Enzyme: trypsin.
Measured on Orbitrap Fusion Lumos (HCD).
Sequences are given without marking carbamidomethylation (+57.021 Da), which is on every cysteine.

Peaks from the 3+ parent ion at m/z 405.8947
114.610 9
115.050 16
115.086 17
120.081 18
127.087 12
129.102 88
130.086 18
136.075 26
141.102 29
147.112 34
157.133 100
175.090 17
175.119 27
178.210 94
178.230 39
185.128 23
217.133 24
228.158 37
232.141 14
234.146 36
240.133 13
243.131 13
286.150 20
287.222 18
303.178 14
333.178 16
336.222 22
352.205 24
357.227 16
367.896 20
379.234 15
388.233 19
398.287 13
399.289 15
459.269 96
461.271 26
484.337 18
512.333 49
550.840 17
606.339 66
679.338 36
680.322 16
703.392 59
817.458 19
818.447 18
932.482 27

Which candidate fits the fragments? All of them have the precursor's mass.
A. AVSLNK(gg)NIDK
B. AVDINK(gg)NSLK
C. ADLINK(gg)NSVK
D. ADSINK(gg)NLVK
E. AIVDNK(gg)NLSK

Candidate E.

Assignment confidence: 99%
Assigned peaks: 147.112: y1, 234.146: y2, 461.271: y4, 352.205: y5^2+, 817.458: y6, 932.482: y7, 185.128: b2, 129.102: y1-H2O, 130.086: y1-NH3, 157.133: a2